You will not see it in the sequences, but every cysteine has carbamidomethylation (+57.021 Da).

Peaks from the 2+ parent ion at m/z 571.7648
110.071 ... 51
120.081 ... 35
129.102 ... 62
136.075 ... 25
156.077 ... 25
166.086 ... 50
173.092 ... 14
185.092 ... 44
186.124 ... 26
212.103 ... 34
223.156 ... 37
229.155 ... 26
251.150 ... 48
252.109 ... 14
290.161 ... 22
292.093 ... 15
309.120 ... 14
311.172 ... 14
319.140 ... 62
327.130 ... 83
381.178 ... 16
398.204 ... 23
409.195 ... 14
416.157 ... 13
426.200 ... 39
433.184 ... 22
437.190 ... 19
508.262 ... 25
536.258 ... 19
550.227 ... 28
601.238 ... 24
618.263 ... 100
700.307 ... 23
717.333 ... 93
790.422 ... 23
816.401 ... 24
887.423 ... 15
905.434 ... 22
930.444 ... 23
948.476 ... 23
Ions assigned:
immonium H 110.071
immonium Y 136.075
a2 185.092
int. PN 212.103
int. NH 252.109
b3-H2O 309.120
int. PNV 311.172
y2 319.140
b3 327.130
a4 398.204
y3-NH3 416.157
b4 426.200
y3 433.184
int. GQNH 437.190
y5-NH3 601.238
y5 618.263
y6-NH3 700.307
y6 717.333
y7 816.401
y8 930.444
Peptide: DPNVVGQNHY
How sure: 0.99
Also possible: none found
Molecular formula: C49H71N15O17; Error: -0.2 ppm; Share of listed intensity explained: 58%; Cleavages seen: 6 of 9; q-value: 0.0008; Protein match: ATP synthase subunit beta, mitochondrial (atp-2, P46561); Species: Caenorhabditis elegans; Termini: one end was not made by the enzyme; Residues the ladder does not order: D1-P2, G6-Q7, H9-Y10

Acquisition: Sample source (organism): Caenorhabditis elegans. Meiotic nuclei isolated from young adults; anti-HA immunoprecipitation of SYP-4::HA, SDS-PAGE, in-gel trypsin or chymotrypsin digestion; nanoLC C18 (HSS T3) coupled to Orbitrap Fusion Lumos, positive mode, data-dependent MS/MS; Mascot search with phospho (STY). Experimental condition: strain: syp-4::ha(ie29); gfp::cosa-1(meIs8); genotype: HA-tagged SYP-4, GFP-tagged COSA-1; material: meiotic nuclei from germline; time: young adult (48 hours after L1); medium: peptone-enriched nematode growth medium with E. coli OP50; treatment: bait: anti-HA antibody (SYP-4::HA); extract: anti-HA immunoprecipitation, in-gel digestion. Cleavage enzyme: chymotrypsin.